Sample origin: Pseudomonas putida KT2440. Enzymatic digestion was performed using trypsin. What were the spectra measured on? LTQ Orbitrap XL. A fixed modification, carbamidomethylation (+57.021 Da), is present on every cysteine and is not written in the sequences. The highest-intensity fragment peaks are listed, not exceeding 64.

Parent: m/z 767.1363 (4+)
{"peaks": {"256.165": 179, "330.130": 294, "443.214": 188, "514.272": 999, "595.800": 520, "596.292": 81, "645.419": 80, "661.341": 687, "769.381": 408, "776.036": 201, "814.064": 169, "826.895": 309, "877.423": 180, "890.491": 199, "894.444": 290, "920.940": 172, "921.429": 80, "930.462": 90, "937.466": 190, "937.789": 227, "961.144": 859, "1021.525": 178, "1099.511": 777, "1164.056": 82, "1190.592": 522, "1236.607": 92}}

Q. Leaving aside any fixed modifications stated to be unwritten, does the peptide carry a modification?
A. The answer is no.

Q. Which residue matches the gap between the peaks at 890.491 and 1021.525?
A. The gap equals 131.034 and corresponds to methionine (M), which has a residue mass of 131.040.

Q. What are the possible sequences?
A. ALAEEILKGWNSTDGMLSQMTKFPNQR
Conf.: 99%

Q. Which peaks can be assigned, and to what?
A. 256.165 -> b3, 330.130 -> internal-AEE, 443.214 -> internal-LAEE, 514.272 -> y4, 661.341 -> y5, 769.381 -> y13++, 776.036 -> y20+++, 826.895 -> y14++, 877.423 -> y15++, 890.491 -> y7, 894.444 -> y23+++, 920.940 -> y16++, 937.466 -> y24+++, 961.144 -> y25+++, 1021.525 -> y8, 1099.511 -> y19++, 1236.607 -> y10

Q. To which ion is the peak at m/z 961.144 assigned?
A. Ion: y25+++. m/z: 961.144. Corresponds to the last 25 residues (AEEILKGWNSTDGMLSQMTKFPNQR), charge 3+.

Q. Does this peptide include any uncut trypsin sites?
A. The chain stayed uncut after K8 and K22, which makes 2.